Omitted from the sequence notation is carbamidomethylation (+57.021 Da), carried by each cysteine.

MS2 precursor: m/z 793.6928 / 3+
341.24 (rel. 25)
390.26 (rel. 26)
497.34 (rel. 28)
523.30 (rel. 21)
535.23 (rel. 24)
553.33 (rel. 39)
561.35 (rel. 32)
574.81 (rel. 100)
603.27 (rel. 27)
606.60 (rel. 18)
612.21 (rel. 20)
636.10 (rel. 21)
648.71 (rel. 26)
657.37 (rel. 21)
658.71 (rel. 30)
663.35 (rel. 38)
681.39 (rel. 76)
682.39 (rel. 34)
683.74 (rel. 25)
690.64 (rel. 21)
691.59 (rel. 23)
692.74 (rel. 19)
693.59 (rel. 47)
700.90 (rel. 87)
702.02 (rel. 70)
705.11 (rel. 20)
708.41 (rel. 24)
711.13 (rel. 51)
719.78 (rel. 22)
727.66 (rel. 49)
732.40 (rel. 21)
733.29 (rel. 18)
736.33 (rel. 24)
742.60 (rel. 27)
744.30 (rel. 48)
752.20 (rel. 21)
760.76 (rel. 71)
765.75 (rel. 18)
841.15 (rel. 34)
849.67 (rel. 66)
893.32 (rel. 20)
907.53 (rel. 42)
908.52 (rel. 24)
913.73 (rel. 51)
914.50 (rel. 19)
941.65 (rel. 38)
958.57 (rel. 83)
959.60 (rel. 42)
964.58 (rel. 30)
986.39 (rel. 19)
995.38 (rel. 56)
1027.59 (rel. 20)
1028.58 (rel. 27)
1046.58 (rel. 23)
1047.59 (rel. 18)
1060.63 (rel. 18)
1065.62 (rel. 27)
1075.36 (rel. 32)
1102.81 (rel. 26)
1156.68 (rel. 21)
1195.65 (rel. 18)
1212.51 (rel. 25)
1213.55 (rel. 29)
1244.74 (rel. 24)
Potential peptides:
- RPGGEPSPEGTTGQSYN[Ammonia-loss]QYSQR (0.35)
- RPGGEPSPEGTTGQ[Ammonia-loss]SYNQYSQR (0.30)
- something unlisted (0.35)
Explained peaks under the best match:
341.24 b7++ or y5++
390.26 y3
497.34 b5
553.33 y4
574.81 b12-H2O++
612.21 b13++
663.35 b7-H2O or y5-H2O
681.39 y5 or b7
708.41 y12++
719.78 b15++
849.67 y15++ or b17++
893.32 y16++
907.53 b9
908.52 b9 13C
941.65 y7 or y17++
964.58 b10
995.38 b19++
1028.58 y8
1065.62 b11
1156.68 y9
1195.65 y10-H2O or a13
1213.55 y10

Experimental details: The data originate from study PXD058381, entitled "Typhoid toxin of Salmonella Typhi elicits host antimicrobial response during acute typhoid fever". The sample was prepared from Homo sapiens. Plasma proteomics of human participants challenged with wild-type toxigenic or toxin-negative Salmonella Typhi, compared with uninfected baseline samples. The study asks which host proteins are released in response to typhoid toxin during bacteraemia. Experimental condition: material: blood plasma, immunodepleted of 14 abundant proteins. Digested with trypsin. Precursors were fragmented using CID; instrument: LTQ Orbitrap Elite. Fragment m/z values are accurate only to about 0.5.